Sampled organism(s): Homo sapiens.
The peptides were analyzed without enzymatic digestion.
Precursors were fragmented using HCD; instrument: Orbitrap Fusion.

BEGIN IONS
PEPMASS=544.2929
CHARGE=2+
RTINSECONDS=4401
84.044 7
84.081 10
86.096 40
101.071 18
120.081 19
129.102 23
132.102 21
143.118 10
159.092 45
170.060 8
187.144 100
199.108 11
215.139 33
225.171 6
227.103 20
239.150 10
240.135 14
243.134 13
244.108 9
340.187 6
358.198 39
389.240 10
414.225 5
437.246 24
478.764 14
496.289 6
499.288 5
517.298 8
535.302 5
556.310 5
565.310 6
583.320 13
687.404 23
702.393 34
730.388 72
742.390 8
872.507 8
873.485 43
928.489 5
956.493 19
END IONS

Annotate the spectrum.
y1	132.102
y3	358.198
b4	496.289
b5	583.320
b6	730.388
b7^2	414.225
b8	956.493
y2-H2O	243.134
y3-H2O	340.187
b4-NH3^2	240.135
b5-H2O	565.310
a6	702.393
a8	928.489
imm. E-H2O	84.044
imm. L/I	86.096
imm. F	120.081

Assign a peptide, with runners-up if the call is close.
RLPESFPEL
Chance of being right: 99%
Probably co-isolated: TLWGIQKEL/2 at m/z 544.31, with b2 215.139, y3 389.240, y4 517.298, y6 687.404, y7 873.485